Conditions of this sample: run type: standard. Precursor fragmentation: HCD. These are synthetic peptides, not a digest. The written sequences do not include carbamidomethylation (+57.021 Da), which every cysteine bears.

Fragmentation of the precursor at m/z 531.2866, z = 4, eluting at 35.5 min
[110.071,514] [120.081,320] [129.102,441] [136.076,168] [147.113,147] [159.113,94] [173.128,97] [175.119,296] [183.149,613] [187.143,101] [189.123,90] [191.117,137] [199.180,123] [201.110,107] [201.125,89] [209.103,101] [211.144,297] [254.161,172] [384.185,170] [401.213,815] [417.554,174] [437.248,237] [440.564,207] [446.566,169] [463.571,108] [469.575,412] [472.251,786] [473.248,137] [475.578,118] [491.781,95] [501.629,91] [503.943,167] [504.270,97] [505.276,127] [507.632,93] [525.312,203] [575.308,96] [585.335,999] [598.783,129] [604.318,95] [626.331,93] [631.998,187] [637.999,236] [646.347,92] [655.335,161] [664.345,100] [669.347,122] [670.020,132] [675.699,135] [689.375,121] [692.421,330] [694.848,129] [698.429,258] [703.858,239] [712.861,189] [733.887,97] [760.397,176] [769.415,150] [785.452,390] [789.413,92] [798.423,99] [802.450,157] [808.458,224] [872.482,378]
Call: PLTSKENVLMHSSILAPER
Conf.: 99%
Lower-ranked matches: -
Mods: none
Formula: C92H156N26O29S
Backbone bonds with an ion: 15 of 18
Residues whose order the peaks leave open: N7-L9, P17-E18
Fragment matches: 175.119 y1; 401.213 y3; 201.110 y3++; 472.251 y4; 585.335 y5; 785.452 y7; 872.482 y8; 505.276 y9++; 733.887 y13++; 798.423 y14++; 575.308 y15+++; 604.318 y16+++; 637.999 y17+++; 675.699 y18+++; 211.144 b2; 491.781 b9++; 417.554 b11+++; 669.347 b12++; 446.566 b12+++; 712.861 b13++; 475.578 b13+++; 769.415 b14++; 384.185 y3-NH3; 789.413 y14-H2O++; 703.858 b13-H2O++; 760.397 b14-H2O++; 183.149 a2; 173.128 int. SI-CO; 201.125 int. SI; 110.071 H immonium